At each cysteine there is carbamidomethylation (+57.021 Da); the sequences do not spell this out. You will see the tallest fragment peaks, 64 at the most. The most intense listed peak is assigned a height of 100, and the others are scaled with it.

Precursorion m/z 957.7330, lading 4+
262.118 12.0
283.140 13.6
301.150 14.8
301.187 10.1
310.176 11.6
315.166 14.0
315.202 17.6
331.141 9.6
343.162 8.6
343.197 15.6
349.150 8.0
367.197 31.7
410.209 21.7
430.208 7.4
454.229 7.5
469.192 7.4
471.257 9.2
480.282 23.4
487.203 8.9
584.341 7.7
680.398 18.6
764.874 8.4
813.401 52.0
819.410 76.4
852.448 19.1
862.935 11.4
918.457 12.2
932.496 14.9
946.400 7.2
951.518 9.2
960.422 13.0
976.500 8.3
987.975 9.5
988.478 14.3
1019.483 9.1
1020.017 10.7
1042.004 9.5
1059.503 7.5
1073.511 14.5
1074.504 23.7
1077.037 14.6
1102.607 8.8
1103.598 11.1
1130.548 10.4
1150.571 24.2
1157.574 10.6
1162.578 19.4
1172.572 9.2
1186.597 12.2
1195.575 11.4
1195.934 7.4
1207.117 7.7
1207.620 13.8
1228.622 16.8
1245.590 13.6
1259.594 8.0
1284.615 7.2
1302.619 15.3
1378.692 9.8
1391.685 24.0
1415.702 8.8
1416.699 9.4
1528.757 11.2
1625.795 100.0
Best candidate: GSVVGNSTELKN[Deamidated]DIIFNSVQVPHYNYVGDSILGYK
Conf.: fair, 80%
Lower-ranked matches: GSVVGN[Deamidated]STELKNDIIFNSVQVPHYNYVGDSILGYK - speculative, 15%
What each peak is (top candidate): 262.118 FN internal; 283.140 NSV-H2O internal; 301.150 NSV internal; 310.176 y2; 315.166 SVQ internal; 315.202 a4; 331.141 FNS-H2O internal; 343.197 b4; 349.150 FNS internal; 367.197 y3; 480.282 y4; 680.398 y6; 764.874 y13(2+); 813.401 y14(2+); 852.448 y8; 862.935 y15(2+); 918.457 y16-NH3(2+); 951.518 y9; 976.500 y17(2+); 1020.017 y18(2+); 1077.037 y19(2+); 1162.578 y31(3+); 1207.117 y21(2+); 1207.620 y21(2+) M+1; 1228.622 y11; 1284.615 b13-H2O; 1302.619 b13; 1378.692 y24(2+); 1391.685 y12; 1415.702 b14; 1416.699 b14 M+1; 1625.795 y14

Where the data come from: The biological source of the sample is Roseburia intestinalis L1-82. Sample conditions: strain: L1-82; genome: PRJNA30005; medium: YCFA with 0.5% glucose; time: mid-exponential phase. The protein sample was treated with trypsin for digestion. Fragmentation was carried out by HCD, with Q Exactive as the instrument.